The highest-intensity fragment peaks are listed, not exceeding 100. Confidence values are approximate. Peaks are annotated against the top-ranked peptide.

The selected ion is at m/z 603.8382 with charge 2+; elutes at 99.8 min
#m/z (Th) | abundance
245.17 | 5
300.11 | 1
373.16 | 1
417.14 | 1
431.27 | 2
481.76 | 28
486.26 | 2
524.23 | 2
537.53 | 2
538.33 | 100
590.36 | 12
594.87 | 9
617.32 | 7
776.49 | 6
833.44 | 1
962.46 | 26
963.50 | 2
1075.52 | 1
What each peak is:
- 245.17: y2+
- 431.27: y4+
- 617.32: y5+
- 590.36: b3+
- 776.49: b4+
- 833.44: b5+
- 962.46: b6+
- 1075.52: b7+
- 594.87: parent-H2O++
- 963.50: b6+ 13C
Best candidate: (+304.21)-DAVWGELL [very high, 99%]
Modified residues: a TMTpro tag on the N-terminus | Formula: C50[13C]7H88N10[15N]2O16 | Mass error: +0.1 ppm | Protein: Altered inheritance of mitochondria protein 6 (KY5_0770c, A0A291Q2Q2) | Location: 257-264 | Precursor neutral mass: 1205.662 Da

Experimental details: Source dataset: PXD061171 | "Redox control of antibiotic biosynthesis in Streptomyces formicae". Derived from Streptomyces formicae. Sample conditions: material: whole-cell biomass; medium: SFM agar; time: 5 days growth. Protein digestion was performed with trypsin. Fragmentation was carried out by CID, with Orbitrap Eclipse as the instrument. Fragment m/z values are accurate only to about 0.5.